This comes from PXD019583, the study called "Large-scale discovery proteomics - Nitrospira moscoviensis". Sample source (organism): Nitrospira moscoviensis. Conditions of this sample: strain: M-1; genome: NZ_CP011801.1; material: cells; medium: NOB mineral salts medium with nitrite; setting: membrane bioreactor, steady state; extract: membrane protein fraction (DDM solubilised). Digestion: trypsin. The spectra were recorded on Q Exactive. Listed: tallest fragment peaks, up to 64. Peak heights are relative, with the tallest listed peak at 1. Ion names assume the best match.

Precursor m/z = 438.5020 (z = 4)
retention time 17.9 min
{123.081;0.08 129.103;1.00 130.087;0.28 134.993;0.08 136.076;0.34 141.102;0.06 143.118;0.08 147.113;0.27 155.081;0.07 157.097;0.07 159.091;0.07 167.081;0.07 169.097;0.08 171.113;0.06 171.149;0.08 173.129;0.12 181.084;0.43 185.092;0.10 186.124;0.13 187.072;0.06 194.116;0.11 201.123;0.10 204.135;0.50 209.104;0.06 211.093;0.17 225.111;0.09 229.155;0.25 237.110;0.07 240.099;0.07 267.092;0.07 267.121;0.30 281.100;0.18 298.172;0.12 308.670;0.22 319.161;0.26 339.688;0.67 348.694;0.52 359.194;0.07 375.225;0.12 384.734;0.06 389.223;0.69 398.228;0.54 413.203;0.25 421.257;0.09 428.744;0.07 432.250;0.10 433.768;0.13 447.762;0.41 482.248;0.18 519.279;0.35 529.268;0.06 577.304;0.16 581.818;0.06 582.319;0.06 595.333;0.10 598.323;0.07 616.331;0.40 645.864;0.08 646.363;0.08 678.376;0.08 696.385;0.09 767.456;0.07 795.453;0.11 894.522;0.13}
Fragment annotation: 147.11 = y1; 204.14 = y2; 319.16 = y3; 432.25 = y4; 519.28 = y5; 616.33 = y6; 308.67 = y6^2+; 482.25 = b4; 595.33 = b5; 298.17 = b5^2+; 696.39 = b6; 348.69 = b6^2+; 795.45 = b7; 398.23 = b7^2+; 894.52 = b8; 447.76 = b8^2+; 129.10 = y1-H2O; 130.09 = y1-NH3; 186.12 = y2-H2O; 598.32 = y6-H2O; 678.38 = b6-H2O; 339.69 = b6-H2O^2+; 389.22 = b7-H2O^2+; 767.46 = a7; 141.10 = internal AP-CO; 143.12 = internal VA-CO; 157.10 = internal PS-CO; 167.08 = internal PS-H2O; 169.10 = internal AP; 171.11 = internal VA; 173.13 = internal TV-CO; 185.09 = internal PS; 201.12 = internal TV; 413.20 = internal PSLD
Peptide call: RTSHITVVVAAPSLDGK [0.99]
Chemical formula: C76H131N23O24 | Monoisotopic mass: 1749.9737 Da | Backbone bonds with an ion: 11 of 16 | Organism: Nitrospira moscoviensis | Observed mass: 1749.979 Da | Order not fixed by the main ion series: R1-H4, V9-A11